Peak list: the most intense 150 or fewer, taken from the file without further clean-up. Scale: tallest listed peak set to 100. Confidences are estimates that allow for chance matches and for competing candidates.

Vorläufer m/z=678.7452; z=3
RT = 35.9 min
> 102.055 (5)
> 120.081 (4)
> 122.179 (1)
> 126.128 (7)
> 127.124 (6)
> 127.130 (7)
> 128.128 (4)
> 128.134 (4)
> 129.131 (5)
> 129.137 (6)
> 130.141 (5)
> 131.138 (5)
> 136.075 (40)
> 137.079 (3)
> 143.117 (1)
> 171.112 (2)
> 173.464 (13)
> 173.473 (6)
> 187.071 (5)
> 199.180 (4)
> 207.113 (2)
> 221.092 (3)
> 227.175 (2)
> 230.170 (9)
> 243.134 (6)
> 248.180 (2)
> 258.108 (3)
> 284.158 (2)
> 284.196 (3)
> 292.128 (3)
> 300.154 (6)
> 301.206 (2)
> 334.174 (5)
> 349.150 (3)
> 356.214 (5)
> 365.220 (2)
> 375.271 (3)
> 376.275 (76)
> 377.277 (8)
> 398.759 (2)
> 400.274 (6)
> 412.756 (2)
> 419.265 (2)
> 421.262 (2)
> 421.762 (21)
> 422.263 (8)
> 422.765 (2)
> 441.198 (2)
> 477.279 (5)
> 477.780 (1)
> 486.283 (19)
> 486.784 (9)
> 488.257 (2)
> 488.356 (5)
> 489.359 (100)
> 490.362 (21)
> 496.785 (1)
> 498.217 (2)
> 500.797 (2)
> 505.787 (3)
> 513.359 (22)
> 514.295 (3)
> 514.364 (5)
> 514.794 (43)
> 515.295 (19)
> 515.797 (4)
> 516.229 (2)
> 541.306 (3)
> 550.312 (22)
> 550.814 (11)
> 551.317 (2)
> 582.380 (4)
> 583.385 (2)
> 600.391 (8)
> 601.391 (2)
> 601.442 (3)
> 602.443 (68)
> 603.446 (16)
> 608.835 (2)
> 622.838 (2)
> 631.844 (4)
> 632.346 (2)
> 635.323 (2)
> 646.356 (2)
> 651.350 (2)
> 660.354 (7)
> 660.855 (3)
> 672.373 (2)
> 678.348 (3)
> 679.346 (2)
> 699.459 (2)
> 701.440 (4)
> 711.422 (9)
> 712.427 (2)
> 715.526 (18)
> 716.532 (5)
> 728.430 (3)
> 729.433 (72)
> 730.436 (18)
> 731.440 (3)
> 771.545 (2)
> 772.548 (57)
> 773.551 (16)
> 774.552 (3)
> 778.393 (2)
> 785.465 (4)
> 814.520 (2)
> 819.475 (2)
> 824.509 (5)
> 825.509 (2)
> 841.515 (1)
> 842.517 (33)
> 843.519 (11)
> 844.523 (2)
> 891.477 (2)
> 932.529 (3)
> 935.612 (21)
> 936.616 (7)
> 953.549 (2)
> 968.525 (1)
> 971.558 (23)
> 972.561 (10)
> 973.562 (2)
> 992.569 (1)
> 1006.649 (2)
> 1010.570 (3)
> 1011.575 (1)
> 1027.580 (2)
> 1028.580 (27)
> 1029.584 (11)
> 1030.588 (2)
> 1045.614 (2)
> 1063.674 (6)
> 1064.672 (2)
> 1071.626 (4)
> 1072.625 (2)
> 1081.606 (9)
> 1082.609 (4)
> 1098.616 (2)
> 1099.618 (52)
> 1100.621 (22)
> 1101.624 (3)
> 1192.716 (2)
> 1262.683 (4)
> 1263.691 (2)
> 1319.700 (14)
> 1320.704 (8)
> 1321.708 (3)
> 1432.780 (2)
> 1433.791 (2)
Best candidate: [TMT6plex]-AVISELEGAYGLLIK[TMT6plex], secure, 99%
Modifications: a TMT 6/10/11-plex tag on the N-terminus and a TMT 6/10/11-plex tag on K15; Elemental formula: C89[13C]8H162N18[15N]2O26; Calculated mass: 2033.2178 Da; Error: -2.0 ppm; Cleavages seen: 14 of 14; From protein: glutamine--fructose-6-phosphate transaminase (isomerizing) (CTHT_0003740, G0RZP9); Residues: 215-229; Species: Chaetomium thermophilum; Order not fixed by the main ion series: none
Fragment assignments:
- imm(E), 102.055
- reporter ion, 126.128
- reporter ion, 127.124
- reporter ion, 127.130
- reporter ion, 128.128
- reporter ion, 128.134
- reporter ion, 129.131
- reporter ion, 129.137
- reporter ion, 130.141
- reporter ion, 131.138
- imm(Y), 136.075
- imm(Y) M+1, 137.079
- internal GL-28, 143.117
- internal GL, 171.112
- internal EG, 187.071
- internal LL-28, 199.180
- internal YG, 221.092
- internal LL, 227.175
- whole tag, 230.170
- internal EL, 243.134
- internal EGA, 258.108
- internal GLL, 284.196
- internal GAY, 292.128
- internal LEG, 300.154
- b1, 301.206
- internal YGL, 334.174
- internal GAYG, 349.150
- y1, 376.275
- y1 M+1, 377.277
- b2, 400.274
- y2, 489.359
- y2 M+1, 490.362
- b3, 513.359
- b3 M+1, 514.364
- b4-18, 582.380
- b4-18 M+1, 583.385
- b4, 600.391
- b4 M+1, 601.391
- y3, 602.443
- y3 M+1, 603.446
- a5, 701.440
- b5-18, 711.422
- b5-18 M+1, 712.427
- y4, 715.526
- y4 M+1, 716.532
- b5, 729.433
- b5 M+1, 730.436
- b5 M+2, 731.440
- y5, 772.548
- y5 M+1, 773.551
- y5 M+2, 774.552
- a6, 814.520
- b6-18, 824.509
- b6-18 M+1, 825.509
- b6, 842.517
- b6 M+1, 843.519
- b6 M+2, 844.523
- y6, 935.612
- y6 M+1, 936.616
- b7-18, 953.549
- b7, 971.558
- b7 M+1, 972.561
- b7 M+2, 973.562
- y7, 1006.649
- b8-18, 1010.570
- b8-18 M+1, 1011.575
- b8, 1028.580
- b8 M+1, 1029.584
- b8 M+2, 1030.588
- y8, 1063.674
- y8 M+1, 1064.672
- a9, 1071.626
- a9 M+1, 1072.625
- b9-18, 1081.606
- b9-18 M+1, 1082.609
- b9, 1099.618
- b9 M+1, 1100.621
- b9 M+2, 1101.624
- y9, 1192.716
- b10, 1262.683
- b10 M+1, 1263.691
- b11, 1319.700
- b11 M+1, 1320.704
- b11 M+2, 1321.708
- b12, 1432.780
- b12 M+1, 1433.791

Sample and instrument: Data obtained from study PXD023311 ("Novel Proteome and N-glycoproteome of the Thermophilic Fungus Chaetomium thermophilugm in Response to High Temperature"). The sample under study is from Thermochaetoides thermophila. Sample details: strain: CGMCC 3.17990; material: mycelium; medium: CCM medium; time: 3 days growth; temperature: 30, 50 and 55 °C mixed in one TMT set; fraction: 5. Digestion of the proteins employed trypsin. MS2 spectra: HCD, acquired on Q Exactive Plus.